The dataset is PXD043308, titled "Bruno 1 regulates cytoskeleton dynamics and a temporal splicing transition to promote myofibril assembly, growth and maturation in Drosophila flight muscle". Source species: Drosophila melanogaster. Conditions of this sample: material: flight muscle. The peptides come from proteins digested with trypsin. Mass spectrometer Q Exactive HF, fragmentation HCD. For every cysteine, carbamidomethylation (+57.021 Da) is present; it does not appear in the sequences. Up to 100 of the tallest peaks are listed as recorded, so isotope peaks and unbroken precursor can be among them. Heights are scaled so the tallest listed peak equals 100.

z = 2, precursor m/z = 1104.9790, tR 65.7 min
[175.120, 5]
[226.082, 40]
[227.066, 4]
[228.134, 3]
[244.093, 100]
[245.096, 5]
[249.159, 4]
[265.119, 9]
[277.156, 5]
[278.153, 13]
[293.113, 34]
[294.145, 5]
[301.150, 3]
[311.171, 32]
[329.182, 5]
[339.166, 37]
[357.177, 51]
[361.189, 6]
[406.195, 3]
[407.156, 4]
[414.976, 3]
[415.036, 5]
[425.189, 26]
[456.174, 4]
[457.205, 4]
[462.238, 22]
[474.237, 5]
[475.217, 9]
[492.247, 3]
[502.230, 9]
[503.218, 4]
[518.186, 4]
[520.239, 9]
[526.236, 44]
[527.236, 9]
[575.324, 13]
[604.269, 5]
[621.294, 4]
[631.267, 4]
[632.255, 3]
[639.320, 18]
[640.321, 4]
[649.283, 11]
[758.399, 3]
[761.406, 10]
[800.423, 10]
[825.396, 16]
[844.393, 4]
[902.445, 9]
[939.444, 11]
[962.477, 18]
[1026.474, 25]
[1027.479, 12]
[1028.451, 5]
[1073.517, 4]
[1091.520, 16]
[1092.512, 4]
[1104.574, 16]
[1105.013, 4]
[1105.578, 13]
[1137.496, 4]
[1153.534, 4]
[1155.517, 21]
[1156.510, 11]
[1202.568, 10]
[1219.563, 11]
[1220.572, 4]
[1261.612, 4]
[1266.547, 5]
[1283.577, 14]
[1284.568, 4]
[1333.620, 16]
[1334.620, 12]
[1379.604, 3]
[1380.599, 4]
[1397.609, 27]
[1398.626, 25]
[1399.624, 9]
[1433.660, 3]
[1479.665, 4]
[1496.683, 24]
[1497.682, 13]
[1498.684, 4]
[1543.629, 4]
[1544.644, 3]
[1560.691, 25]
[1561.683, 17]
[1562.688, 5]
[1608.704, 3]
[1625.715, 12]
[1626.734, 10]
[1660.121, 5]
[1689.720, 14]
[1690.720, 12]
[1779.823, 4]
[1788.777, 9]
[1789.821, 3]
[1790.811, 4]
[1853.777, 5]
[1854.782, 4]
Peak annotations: y2 at 278.15, y3 at 425.19, y4 at 526.24, y5 at 639.32, y6 at 825.40, y7 at 939.44, y8 at 1026.47, y9 at 1155.52, y10 at 1283.58, y11 at 1397.61, y12 at 1560.69, y13 at 1689.72, b2 at 244.09, b3 at 357.18, b4 at 520.24, b5 at 649.28, y3-CH4SO at 361.19, y4-CH4SO at 462.24, y5-CH4SO at 575.32, y6-CH4SO at 761.41, y8-CH4SO at 962.48, y9-CH4SO at 1091.52, y9-H2O at 1137.50, y10-NH3 at 1266.55, y11-CH4SO at 1333.62, y11-H2O at 1379.60, y11-NH3 at 1380.60, y12-CH4SO at 1496.68, y13-CH4SO at 1625.72, y14-CH4SO at 1788.78, b2-H2O at 226.08, b2-NH3 at 227.07, b3-H2O at 339.17, b4-H2O at 502.23, b4-NH3 at 503.22, b5-H2O at 631.27, b5-NH3 at 632.26, a3 at 329.18, a4 at 492.25, int NI at 228.13, int IY-CO at 249.16, int YE-CO at 265.12, int IY at 277.16, int YE at 293.11, int IYE at 406.20, int EYN at 407.16, int YEY at 456.17, b2 isotope at 245.10, y4 isotope at 527.24, y5 isotope at 640.32, y8 isotope at 1027.48, y11-CH4SO isotope at 1334.62, y12-CH4SO isotope at 1497.68, y12-CH4SO 2nd isotope at 1498.68, y12 isotope at 1561.68, y12 2nd isotope at 1562.69, y13 isotope at 1690.72
Top candidate: ENIYEYNQESNWLTM[+15.9949]MK (prob. 65%); alternatively ENIYEYNQESNWLTMM[+15.9949]K (prob. 35%)
Source protein: Larval serum protein 1 alpha chain (Lsp1alpha, P11995); Protein positions: 274-290; Species: Drosophila melanogaster